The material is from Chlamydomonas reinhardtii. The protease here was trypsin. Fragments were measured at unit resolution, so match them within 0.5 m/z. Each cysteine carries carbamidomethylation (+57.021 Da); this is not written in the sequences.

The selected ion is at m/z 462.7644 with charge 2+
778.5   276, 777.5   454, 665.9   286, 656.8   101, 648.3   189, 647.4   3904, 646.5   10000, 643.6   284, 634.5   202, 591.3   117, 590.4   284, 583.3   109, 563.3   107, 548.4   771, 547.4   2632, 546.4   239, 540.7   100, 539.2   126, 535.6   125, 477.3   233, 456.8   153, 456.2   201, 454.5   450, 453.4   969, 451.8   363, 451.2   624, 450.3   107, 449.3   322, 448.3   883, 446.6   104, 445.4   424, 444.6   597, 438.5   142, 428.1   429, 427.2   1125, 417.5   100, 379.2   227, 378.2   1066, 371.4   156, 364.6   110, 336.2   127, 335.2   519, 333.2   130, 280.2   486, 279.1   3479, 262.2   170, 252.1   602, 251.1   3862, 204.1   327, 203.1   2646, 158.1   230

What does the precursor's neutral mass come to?
923.514 Da, calculated as (m/z − 1.00728) × 2.

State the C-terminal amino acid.
Lysine, written K.

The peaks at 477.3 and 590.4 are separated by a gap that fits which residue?
Taking the difference yields 113.1, in agreement with leucine or isoleucine (L/I), residue mass 113.1.

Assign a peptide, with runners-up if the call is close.
FMVVLSTK (prob. 99%)

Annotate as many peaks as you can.
  335.2 y3
  448.3 y4
  547.4 y5
  646.5 y6
  777.5 y7
  279.1 b2
  378.2 b3
  477.3 b4
  590.4 b5
  778.5 b7
  251.1 a2
  379.2 b3 M+1
  548.4 y5 M+1
  591.3 b5 M+1
  647.4 y6 M+1

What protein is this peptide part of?
S1 motif domain-containing protein (CHLRE_09g403182v5, A0A2K3DF59), residues 1396 to 1403.